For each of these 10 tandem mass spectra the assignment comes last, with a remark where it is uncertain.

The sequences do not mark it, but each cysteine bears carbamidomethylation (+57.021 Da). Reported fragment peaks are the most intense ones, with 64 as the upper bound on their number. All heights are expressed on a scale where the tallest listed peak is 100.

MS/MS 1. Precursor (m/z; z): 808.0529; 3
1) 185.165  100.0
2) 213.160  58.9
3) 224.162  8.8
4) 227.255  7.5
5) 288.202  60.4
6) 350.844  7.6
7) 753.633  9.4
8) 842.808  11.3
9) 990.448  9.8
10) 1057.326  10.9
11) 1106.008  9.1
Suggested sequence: LVETGGAYVCTCSQDKIHDLR
ID confidence: weak
Alternatives: -
Ion assignments: 185.165 [a2]; 288.202 [y2]; 213.160 [b2]; 990.448 [y17^2]

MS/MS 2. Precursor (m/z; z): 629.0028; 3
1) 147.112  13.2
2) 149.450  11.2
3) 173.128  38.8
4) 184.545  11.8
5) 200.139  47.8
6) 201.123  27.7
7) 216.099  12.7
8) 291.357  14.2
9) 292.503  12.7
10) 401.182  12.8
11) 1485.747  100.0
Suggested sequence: TVAKPGAADAAVMRLDNGK
ID confidence: weak
Alternatives: -
Ion assignments: 1485.747 [y15]; 200.139 [int(AK)]; 173.128 [a2]; 201.123 [b2]; 147.112 [y1]

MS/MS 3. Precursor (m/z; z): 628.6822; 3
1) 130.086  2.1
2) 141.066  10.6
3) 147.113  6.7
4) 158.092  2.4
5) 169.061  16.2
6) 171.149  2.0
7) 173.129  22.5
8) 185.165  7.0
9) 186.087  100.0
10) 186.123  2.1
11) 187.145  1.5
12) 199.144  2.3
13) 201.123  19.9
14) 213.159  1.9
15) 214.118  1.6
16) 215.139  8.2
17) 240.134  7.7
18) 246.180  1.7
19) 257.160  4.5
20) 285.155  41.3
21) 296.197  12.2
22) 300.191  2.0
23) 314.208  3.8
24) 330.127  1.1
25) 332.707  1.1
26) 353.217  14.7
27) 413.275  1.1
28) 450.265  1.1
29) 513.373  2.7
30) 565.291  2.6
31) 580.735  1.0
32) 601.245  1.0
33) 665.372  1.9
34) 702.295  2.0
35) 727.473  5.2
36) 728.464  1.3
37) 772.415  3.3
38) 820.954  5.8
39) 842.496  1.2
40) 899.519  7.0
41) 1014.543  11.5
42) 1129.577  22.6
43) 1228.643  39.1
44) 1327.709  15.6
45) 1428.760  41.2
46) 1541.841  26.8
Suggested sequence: no reliable match

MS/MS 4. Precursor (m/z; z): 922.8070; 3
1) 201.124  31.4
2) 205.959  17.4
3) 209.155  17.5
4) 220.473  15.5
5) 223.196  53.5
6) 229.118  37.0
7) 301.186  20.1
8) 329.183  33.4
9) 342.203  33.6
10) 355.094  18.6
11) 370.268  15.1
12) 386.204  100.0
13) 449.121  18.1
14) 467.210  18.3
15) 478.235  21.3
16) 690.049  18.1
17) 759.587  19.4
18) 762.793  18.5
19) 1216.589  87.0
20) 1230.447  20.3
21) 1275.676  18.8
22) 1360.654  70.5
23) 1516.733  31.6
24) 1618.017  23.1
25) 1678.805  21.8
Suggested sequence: no peptide assigned

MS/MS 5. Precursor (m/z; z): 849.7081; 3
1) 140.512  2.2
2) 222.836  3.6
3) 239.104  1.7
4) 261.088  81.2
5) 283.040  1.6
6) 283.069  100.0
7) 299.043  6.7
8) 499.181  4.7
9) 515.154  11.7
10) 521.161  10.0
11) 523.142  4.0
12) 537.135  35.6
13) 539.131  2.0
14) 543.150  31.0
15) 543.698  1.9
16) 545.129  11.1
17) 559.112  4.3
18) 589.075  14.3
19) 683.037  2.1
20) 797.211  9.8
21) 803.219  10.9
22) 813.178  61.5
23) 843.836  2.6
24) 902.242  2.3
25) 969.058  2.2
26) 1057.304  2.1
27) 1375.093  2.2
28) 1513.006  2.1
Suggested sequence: unknown

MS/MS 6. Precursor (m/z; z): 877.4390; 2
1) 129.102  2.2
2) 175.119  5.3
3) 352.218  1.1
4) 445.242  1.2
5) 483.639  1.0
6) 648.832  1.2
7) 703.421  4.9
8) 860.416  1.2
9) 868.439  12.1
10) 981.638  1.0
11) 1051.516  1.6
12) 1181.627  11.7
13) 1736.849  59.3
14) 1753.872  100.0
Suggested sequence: QSIEDISYDRITSAR
ID confidence: strong
Alternatives: -
Mods: none
Molecular formula: C73H120N22O28
Precursor mass error: -0.5 ppm
Cleavages seen: 4 of 14
Ion assignments: 1753.872 [parent]; 868.439 [parent-H2O^2]; 1181.627 [y10]; 175.119 [y1]; 703.421 [y6]; 1051.516 [y9-NH3]; 648.832 [y11^2]

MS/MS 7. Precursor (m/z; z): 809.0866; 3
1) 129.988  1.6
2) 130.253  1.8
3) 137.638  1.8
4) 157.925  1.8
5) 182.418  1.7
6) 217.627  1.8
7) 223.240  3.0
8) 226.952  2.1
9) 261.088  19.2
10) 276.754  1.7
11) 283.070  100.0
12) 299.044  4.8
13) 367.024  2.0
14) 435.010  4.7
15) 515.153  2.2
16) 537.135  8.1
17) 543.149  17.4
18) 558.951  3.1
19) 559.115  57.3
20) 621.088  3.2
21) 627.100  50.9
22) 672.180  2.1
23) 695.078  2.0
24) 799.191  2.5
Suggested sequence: unknown

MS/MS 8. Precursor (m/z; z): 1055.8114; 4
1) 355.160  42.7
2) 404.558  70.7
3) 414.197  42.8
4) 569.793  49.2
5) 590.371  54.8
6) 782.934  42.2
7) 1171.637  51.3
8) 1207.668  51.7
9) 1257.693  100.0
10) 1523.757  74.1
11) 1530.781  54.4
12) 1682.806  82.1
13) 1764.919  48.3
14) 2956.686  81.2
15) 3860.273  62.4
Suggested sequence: KQWESLIDNFVYIPGMLVKESVIAMAPEGALAEPAKFK
ID confidence: weak
Alternatives: -
Ion assignments: 1257.693 [y12]; 1523.757 [b12]; 590.371 [y5]; 1530.781 [y15]; 355.160 [int(APEG)]

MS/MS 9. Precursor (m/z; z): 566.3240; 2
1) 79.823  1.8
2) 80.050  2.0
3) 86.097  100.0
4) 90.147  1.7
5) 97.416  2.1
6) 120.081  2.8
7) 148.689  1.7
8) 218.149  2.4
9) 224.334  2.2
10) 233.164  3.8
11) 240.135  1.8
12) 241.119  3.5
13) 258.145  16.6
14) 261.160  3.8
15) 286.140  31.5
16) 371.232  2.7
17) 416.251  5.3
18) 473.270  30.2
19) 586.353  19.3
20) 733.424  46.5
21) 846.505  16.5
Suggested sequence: no confident match

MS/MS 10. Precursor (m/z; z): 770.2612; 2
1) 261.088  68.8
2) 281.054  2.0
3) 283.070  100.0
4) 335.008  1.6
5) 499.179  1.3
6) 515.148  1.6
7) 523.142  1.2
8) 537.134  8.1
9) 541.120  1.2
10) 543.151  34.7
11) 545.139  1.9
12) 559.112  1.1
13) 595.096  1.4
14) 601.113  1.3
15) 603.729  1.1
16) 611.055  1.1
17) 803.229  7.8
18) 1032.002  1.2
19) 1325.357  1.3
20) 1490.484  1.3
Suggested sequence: no confident match

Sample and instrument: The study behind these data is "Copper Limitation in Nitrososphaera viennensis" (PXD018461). The sample analysed here came from Nitrososphaera viennensis EN76. The digesting enzyme was trypsin. Acquired on Q Exactive Plus. The software merged each recognised isotope cluster into one peak at charge 1.